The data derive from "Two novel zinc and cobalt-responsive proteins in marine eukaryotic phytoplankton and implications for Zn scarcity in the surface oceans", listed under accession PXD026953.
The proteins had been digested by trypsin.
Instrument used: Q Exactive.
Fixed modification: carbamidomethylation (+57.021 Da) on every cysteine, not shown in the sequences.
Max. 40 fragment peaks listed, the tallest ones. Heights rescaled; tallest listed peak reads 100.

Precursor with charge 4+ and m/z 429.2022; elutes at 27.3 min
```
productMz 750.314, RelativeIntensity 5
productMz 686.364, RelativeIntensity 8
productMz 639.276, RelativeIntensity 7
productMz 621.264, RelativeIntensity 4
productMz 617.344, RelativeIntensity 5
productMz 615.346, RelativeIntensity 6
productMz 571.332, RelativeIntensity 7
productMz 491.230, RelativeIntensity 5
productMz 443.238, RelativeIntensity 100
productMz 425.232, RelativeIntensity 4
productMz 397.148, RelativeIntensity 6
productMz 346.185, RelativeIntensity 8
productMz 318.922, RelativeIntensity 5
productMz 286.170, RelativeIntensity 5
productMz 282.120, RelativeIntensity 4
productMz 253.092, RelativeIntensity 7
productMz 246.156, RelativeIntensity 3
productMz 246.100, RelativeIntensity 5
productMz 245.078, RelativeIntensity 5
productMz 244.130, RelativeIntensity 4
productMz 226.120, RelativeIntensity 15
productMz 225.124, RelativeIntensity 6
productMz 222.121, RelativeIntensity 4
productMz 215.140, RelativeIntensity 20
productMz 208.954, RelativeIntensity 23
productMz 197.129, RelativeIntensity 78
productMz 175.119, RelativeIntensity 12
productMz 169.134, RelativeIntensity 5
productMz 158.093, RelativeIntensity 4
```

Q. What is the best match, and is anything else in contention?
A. EIGSHDELM(ox)DKPNGR - very strong, 99%

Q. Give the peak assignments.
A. y1-NH3 = 158.093; y1 = 175.119; a2 = 215.140; y4 2+ = 222.121; b2-H2O = 225.124; internal DK = 244.130; internal DE = 245.078; internal HD = 253.092; internal GSH = 282.120; y5 2+ = 286.170; y3 = 346.185; internal GSHD = 397.148; y4 = 443.238; y13 3+ = 491.230; y5 = 571.332; b6-H2O = 621.264; b6 = 639.276; y6 = 686.364; b7-H2O = 750.314

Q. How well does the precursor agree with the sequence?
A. Calculation gives m/z 429.2020, hence an error of +0.5 ppm.

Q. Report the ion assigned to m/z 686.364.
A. The m/z 686.364 peak is y6, meaning the last 6 residues (DKPNGR), charge 1+.